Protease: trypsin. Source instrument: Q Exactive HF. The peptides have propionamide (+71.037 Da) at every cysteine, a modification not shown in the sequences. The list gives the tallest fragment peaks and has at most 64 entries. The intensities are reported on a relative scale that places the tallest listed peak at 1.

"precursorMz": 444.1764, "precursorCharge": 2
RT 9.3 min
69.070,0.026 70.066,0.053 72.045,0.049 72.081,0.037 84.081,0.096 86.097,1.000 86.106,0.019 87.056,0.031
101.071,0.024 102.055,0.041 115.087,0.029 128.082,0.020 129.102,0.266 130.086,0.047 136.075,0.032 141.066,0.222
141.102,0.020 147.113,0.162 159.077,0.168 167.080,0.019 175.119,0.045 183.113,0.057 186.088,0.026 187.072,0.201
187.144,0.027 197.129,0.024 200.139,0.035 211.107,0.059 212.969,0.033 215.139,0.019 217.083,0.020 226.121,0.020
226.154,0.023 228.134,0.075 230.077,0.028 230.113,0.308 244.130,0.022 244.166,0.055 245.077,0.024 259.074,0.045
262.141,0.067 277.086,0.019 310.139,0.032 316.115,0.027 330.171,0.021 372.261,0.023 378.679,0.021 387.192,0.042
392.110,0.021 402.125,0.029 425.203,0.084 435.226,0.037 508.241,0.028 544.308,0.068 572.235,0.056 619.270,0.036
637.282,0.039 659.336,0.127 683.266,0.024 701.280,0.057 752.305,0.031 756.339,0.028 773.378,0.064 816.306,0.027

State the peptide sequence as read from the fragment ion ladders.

In neutral form, the 2+ precursor at m/z 444.1764 has a mass of 886.338 Da.

y series (read from the C-terminus; start 19.018, water plus a proton):
y1 147.113: +128.095 = K
y2 262.141: +115.028 = D
y3 425.203: +163.062 = Y
y4 572.235: +147.032 = M(+15.99)
y5 701.280: +129.045 = E
y6 816.306: +115.026 = D
How far from the last y ion to MH+? 71.04 = A

b ions in order from the N-terminus, measured from a proton (1.007):
b(n) 187.072: +186.065 = a gap (could be W, or A + D, or E + G, in either order)
b(n) 316.115: +129.043 = E

The peptide ADEM[+15.9949]YDK is the match, with a theoretical mass of 886.338 Da.

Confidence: 99%
Peaks accounted for:
84.081: immonium K-NH3
102.055: immonium E
129.102: y(1)-H2O+
130.086: y(1)-NH3+
136.075: immonium Y
147.113: y(1)+
159.077: a(2)+
187.072: b(2)+
244.130: y(2)-H2O+
262.141: y(2)+
316.115: b(3)+
392.110: internal-DEM[+15.9949]
425.203: y(3)+
508.241: y(4)-CH4SO+
572.235: y(4)+
637.282: y(5)-CH4SO+
683.266: y(5)-H2O+
701.280: y(5)+
752.305: y(6)-CH4SO+
816.306: y(6)+